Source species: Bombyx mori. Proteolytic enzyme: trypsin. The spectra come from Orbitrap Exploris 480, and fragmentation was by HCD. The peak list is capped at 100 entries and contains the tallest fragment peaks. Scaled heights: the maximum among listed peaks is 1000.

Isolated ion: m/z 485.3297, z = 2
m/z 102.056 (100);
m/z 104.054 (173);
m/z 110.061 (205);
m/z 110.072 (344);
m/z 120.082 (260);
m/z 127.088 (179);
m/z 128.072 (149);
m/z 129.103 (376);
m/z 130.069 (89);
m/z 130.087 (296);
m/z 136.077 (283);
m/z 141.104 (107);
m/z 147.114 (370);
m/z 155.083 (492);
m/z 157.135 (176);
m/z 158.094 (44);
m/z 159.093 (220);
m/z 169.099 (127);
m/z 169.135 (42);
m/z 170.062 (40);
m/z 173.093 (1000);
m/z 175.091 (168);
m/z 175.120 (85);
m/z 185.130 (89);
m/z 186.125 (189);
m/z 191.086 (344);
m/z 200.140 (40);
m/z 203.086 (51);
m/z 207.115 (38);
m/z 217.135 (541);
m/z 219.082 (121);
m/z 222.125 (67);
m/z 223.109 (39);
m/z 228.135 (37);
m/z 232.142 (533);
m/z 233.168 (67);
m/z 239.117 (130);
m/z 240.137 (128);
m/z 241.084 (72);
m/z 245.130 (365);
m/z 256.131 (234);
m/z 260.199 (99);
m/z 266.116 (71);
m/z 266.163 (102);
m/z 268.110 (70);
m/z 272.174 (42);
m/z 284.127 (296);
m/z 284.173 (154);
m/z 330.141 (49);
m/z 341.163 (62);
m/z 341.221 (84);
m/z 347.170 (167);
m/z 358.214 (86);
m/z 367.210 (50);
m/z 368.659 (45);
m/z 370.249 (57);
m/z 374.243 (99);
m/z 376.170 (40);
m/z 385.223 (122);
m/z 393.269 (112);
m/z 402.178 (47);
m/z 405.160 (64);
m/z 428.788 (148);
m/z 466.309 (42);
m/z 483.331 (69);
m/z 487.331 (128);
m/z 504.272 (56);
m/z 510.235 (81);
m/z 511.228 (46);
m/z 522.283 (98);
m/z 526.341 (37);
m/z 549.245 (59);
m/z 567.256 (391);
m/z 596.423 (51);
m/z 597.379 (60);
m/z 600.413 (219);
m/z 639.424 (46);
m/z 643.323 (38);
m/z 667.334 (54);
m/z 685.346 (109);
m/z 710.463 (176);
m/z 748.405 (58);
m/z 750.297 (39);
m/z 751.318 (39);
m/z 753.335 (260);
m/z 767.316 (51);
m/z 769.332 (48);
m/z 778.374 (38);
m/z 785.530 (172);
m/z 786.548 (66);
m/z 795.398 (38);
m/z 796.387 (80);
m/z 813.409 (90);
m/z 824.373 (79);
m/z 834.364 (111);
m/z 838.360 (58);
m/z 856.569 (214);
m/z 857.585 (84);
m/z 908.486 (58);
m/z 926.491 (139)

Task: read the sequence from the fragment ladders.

A precursor at m/z 485.3297 with charge 2+ means a neutral mass of 968.645 Da.

From a start of water plus a proton (19.018), the y ions read from the C-terminal end:
y1 147.114: +128.096 = K
y2 260.199: +113.085 = L/I
y3 374.243: +114.044 = N
y4 487.331: +113.088 = L/I
y5 600.413: +113.082 = L/I
y6 785.530: +185.117 = K(+57.02)
y7 856.569: +71.039 = A
MH+ exceeds the last y ion by 113.08, corresponding to L/I

b series, N-terminal end first, starting from the mass of a proton (1.007):
b2 185.130: +184.123 = a gap (could be A + L/I, in either order)
b3 370.249: +185.119 = K(+57.02)
b4 483.331: +113.082 = L/I
b5 596.423: +113.092 = L/I
b6 710.463: +114.040 = N
Taking water and the last b ion from MH+ leaves 241.18 = a gap (could be K + L/I, in either order)

Peptide: IAK[Carbamidomethyl]LLNIK | calculated mass: 968.638 Da. The ladders do not distinguish L from I.

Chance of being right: 90%
Fragment ions:
m/z 129.103: y1-H2O+
m/z 130.087: y1-NH3+
m/z 147.114: y1+
m/z 157.135: a2+
m/z 185.130: b2+
m/z 233.168: b4-H2O++
m/z 260.199: y2+
m/z 370.249: b3+
m/z 374.243: y3+
m/z 393.269: y6++
m/z 428.788: y7++
m/z 466.309: b4-NH3+
m/z 483.331: b4+
m/z 487.331: y4+
m/z 596.423: b5+
m/z 600.413: y5+
m/z 710.463: b6+
m/z 785.530: y6+
m/z 856.569: y7+